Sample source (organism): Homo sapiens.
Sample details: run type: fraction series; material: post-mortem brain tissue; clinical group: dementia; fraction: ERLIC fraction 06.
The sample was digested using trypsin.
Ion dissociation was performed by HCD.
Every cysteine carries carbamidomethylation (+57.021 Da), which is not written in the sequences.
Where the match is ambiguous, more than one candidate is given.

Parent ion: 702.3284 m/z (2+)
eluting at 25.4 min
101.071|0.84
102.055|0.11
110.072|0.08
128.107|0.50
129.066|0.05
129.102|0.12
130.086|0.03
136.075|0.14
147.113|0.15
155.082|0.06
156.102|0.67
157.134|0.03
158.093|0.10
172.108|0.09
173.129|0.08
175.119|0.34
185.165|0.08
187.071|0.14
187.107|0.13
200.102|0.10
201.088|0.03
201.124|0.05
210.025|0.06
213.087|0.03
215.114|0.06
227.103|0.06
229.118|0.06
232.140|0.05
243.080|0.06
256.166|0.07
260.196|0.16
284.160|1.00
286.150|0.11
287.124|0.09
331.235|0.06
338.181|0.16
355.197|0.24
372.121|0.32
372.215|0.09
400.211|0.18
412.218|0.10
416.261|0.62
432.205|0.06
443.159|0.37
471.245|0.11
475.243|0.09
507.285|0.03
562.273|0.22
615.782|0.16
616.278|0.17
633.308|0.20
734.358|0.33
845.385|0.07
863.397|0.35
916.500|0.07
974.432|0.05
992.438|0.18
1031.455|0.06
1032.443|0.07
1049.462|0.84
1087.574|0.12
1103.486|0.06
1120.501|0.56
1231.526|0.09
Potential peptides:
1. [Acetyl]-LQAGEETASHYR (confidence 0.99)
Theoretical neutral mass: 1402.6477 Da | Error: -3.9 ppm | Matched intensity: 70% | Organism: Homo sapiens | Precursor neutral mass: 1402.642 Da
Peak assignments:
284.16 b2
1049.46 y9
101.07 imm. Q
156.10 b1
1120.50 y10
128.11 a1
863.40 y7
175.12 y1
734.36 y6
355.20 b3
562.27 y4
633.31 y5
992.44 y8
616.28 y5-NH3
338.18 y2
615.78 y11-H2O^2
187.07 int(GE)
136.08 imm. Y
102.06 imm. E
200.10 int(QA)
412.22 b4
158.09 y1-NH3
172.11 int(QA-CO)
475.24 y3
1231.53 y11-NH3
110.07 imm. H
1032.44 y9-NH3
256.17 a2
845.39 y7-H2O
1031.46 y9-H2O
432.21 y7^2
974.43 y8-H2O
129.07 int(AG)